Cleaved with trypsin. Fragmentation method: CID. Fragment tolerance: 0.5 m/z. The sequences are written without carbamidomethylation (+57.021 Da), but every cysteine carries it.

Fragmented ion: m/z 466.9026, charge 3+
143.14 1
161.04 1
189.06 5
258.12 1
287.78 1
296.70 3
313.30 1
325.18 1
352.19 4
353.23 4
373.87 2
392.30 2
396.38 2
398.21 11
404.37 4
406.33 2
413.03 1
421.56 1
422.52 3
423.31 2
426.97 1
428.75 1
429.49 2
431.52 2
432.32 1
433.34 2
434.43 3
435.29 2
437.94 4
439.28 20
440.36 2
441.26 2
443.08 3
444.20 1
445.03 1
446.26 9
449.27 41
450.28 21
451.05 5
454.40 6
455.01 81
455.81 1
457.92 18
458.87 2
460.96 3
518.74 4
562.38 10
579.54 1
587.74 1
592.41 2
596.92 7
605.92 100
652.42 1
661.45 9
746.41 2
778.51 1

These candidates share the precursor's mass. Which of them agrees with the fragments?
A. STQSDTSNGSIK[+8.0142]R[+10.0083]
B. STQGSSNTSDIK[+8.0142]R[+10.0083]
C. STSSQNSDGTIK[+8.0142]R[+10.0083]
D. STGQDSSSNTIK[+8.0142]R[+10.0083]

Which one? C, STSSQNSDGTIK[+8.0142]R[+10.0083]. The number of matched b and y ions is 7 for A, 6 for B, 10 for C and 7 for D.

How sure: confident, 99%
Fragment annotation: b2 = 189.06, y5++ = 296.70, y7++ or y11-H2O+++ = 398.21, y3 = 434.43, y8++ = 455.01, parent-H2O+++ = 460.96, y9++ = 518.74, y10++ = 562.38, y11-H2O++ = 596.92, y11++ = 605.92